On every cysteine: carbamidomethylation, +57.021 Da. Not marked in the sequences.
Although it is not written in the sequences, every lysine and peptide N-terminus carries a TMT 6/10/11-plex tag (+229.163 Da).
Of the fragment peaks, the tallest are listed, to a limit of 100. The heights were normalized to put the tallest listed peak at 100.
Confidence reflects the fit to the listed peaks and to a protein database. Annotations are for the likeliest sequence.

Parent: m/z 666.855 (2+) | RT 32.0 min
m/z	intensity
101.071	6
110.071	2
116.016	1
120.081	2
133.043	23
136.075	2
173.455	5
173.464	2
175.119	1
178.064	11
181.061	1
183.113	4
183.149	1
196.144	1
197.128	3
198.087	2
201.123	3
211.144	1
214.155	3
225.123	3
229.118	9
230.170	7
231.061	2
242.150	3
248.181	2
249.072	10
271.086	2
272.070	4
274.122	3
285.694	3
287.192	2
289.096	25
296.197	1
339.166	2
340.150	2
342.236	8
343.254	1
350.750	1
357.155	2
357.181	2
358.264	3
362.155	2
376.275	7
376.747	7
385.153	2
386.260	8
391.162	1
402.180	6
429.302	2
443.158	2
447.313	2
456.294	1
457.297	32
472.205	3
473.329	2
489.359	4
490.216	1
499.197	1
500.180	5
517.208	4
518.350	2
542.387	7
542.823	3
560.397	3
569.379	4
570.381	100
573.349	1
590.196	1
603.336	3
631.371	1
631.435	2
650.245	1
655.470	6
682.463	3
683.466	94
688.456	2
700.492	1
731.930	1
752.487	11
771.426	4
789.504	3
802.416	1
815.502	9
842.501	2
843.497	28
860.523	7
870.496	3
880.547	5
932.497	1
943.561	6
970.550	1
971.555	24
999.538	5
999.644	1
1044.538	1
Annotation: y2 (249.072), y3 (362.155), y4 (490.216), y5 (650.245), b1 (287.192), b2 (386.260), b3 (457.297), b4 (570.381), b5 (683.466), b6 (843.497), b7 (971.555), y2-H2O (231.061), y4-H2O (472.205), a2 (358.264), a3 (429.302), a4 (542.387), a5 (655.470), a6 (815.502), a7 (943.561), int(LD-CO) (201.123), int(QL-CO) (214.155), int(LD) (229.118), int(QL) (242.150), int(LC) (274.122), int(CQ) (289.096), int(LCQ) (402.180), int(CQLD) (517.208), imm Q (101.071), imm C(cam) (133.043), tag ion (230.170)
Leading candidate: GVALLCQLDD, probability 99%
Mods: only the fixed ones; Monoisotopic mass: 1331.6958 Da; Share of listed intensity explained: 71%; Source protein: Dynein axonemal heavy chain 12 (DNAH12, Q6ZR08); Position in protein: 3083-3092; Organism: Homo sapiens; Stretches of unproven order: none

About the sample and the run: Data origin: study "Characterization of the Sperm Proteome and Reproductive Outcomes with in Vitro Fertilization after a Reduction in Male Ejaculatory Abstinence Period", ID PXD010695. Sample species: Homo sapiens. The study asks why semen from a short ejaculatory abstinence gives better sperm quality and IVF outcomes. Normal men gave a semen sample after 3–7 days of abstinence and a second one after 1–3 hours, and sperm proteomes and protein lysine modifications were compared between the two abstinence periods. The sample: material: sperm from semen; clinical group: normal. Protease for the digest: trypsin. Recorded with HCD fragmentation (instrument: Orbitrap Fusion).